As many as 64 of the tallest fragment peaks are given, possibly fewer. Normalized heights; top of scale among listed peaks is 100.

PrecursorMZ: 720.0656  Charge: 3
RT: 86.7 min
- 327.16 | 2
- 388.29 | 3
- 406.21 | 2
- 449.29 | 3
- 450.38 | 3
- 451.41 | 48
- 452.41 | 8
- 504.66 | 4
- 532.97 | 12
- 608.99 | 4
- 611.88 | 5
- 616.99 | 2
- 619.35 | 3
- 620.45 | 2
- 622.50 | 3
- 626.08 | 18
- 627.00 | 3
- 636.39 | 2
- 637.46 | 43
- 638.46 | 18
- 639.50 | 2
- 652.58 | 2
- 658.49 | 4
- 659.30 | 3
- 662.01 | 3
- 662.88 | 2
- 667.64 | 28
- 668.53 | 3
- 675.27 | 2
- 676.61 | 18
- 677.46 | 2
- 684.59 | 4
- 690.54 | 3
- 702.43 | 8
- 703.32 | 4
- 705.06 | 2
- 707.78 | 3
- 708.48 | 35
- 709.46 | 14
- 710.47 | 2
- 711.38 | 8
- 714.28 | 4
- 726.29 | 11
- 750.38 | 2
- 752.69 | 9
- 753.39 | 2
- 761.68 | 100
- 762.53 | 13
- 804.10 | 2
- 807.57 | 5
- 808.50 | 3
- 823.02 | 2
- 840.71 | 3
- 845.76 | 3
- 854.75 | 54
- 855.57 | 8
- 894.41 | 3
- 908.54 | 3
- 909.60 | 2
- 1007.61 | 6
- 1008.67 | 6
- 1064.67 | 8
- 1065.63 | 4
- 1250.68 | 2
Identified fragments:
761.68 → b13^2
854.75 → b14^2
451.41 → y1
637.46 → y2
708.48 → y3
667.64 → b11-H2O^2
638.46 → y2 iso1
676.61 → b11^2
626.08 → b10^2
709.46 → y3 iso1
532.97 → b9^2
726.29 → b12^2
752.69 → b13-H2O^2
1064.67 → b9
452.41 → y1 iso1
1007.61 → b8
807.57 → y4
1065.63 → b9 iso1
690.54 → y3-H2O
908.54 → y5
894.41 → b7
808.50 → y4 iso1
616.99 → b10-H2O^2
1250.68 → b10
909.60 → y5 iso1
Possible peptides: {"[+304.2071]-TDGSGTALGWTVAWK[+304.2071]": "99%"}
Explained intensity: 77%
Bonds covered: 8 of 14
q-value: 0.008
Protein match: Streptavidin (P22629)
Residues: 90-104
Organism: Streptomyces avidinii
Observed mass: 2157.175 Da
Specificity: one end was not made by the enzyme
Order not shown by the fragments: T1-A7

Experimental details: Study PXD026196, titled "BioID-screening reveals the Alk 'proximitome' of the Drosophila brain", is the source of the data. Species of origin: Drosophila melanogaster. Conditions of this sample: material: larval brain; extract: streptavidin pull-down of biotinylated proteins. The protease used was trypsin. Peptides were fragmented with CID and the spectra were recorded on Orbitrap Fusion Lumos. Fragment m/z values are accurate only to about 0.5.